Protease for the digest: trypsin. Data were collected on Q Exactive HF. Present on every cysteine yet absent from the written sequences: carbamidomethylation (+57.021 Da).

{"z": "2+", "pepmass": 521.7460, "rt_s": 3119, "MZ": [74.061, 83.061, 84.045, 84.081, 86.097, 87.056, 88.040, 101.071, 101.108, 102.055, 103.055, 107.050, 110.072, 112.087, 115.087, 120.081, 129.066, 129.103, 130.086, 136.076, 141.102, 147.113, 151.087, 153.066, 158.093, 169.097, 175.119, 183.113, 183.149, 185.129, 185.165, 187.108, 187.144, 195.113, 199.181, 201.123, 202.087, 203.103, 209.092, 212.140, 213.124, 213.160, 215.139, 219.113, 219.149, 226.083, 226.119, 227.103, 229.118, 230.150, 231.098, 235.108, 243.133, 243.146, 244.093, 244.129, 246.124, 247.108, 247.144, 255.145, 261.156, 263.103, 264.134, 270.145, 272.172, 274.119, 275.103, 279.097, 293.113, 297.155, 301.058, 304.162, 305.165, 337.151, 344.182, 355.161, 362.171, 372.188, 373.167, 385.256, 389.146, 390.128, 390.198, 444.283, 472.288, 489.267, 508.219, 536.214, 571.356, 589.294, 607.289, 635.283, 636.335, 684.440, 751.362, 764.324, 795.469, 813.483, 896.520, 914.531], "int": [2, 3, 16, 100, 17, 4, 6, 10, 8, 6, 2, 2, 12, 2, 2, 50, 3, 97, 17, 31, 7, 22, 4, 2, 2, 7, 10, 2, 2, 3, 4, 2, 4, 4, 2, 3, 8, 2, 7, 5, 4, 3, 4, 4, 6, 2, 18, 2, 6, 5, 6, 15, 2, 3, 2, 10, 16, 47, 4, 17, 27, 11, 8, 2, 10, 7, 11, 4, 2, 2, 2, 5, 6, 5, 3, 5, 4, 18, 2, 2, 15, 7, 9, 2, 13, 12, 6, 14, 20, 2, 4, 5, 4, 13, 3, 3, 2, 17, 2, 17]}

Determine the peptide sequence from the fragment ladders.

The 2+ precursor ion, m/z 521.7460, has neutral mass 1041.477 Da.

The y series goes from the C-terminus, and its starting value is water plus a proton (19.018):
y1 147.113: +128.095 = K
y2 261.156: +114.043 = N
y3 390.198: +129.042 = E
y4 489.267: +99.069 = V
y5 636.335: +147.068 = F
y6 751.362: +115.027 = D
What remains between the final y ion and the whole peptide (MH+)? 291.12 = a gap that may be Q + Y (this step gives no order)

So far the sequence reads {291.12}DFVENK, with masses in place of the unread parts.

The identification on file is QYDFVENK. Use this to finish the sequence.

291.12: QY, 291.122 by calculation
Whole peptide: calculated 1041.477 Da, measured 1041.477.

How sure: almost certain, 99%
Annotated peaks: imm. E-H2O at 84.05, imm. K-NH3 at 84.08, imm. N at 87.06, imm. D at 88.04, a1 at 101.07, imm. K at 101.11, imm. E at 102.06, imm. F at 120.08, y1-H2O at 129.10, y1-NH3 at 130.09, imm. Y at 136.08, y1 at 147.11, y2-H2O at 243.15, y2-NH3 at 244.13, y2 at 261.16, a2 at 264.13, b2-H2O at 274.12, b2-NH3 at 275.10, DFV internal at 362.17, y3-H2O at 372.19, b3-H2O at 389.15, b3-NH3 at 390.13, y3 at 390.20, y4 at 489.27, b4-H2O at 536.21, b5-H2O at 635.28, y5 at 636.34, y6 at 751.36, b6-H2O at 764.32